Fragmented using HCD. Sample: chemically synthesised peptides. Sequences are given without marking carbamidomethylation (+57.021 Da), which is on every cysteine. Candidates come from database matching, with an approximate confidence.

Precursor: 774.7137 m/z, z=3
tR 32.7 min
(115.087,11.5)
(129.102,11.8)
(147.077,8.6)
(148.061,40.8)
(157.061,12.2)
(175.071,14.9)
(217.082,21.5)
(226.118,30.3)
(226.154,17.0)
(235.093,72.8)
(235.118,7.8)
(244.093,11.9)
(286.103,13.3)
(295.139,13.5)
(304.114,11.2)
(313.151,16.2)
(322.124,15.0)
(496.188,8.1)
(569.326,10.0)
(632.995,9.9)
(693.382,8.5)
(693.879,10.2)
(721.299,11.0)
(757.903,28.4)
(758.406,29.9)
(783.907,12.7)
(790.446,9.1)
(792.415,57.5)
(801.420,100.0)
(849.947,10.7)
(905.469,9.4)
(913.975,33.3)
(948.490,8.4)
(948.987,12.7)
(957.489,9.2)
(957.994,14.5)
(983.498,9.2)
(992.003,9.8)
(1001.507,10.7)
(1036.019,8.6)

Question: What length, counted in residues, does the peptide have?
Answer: Number of residues: 21.

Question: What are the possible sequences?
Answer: KPTTSKFPHLTFESPQSSSSE
Probability correct: 99%

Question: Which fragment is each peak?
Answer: 147.08 is internal SS-CO; 148.06 is y1; 157.06 is internal SS-H2O; 175.07 is internal SS; 217.08 is y2-H2O; 226.12 is internal PQ; 226.15 is b2; 235.09 is y2; 235.12 is internal PH; 295.14 is internal SPQ-H2O; 304.11 is y3-H2O; 313.15 is internal SPQ; 322.12 is y3; 496.19 is y5; 569.33 is b10++; 693.38 is b12++; 693.88 is b12++ isotope; 721.30 is y7; 757.90 is b13++; 758.41 is b13++ isotope; 790.45 is b7; 792.42 is b14-H2O++; 801.42 is b14++; 849.95 is b15++; 905.47 is b16-NH3++; 913.98 is b16++; 948.49 is b17-H2O++; 948.99 is b17-H2O++ isotope; 957.49 is b17++; 957.99 is b17++ isotope; 992.00 is b18-H2O++; 1036.02 is b19-NH3++

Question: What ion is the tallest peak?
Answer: m/z 801.420 is due to b14++, that is, the first 14 residues (KPTTSKFPHLTFES), charge 2+.

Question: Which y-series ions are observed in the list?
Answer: y1, y2, y3, y5 and y7.

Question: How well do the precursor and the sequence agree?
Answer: The expected m/z is 774.7131, making the error +0.7 ppm.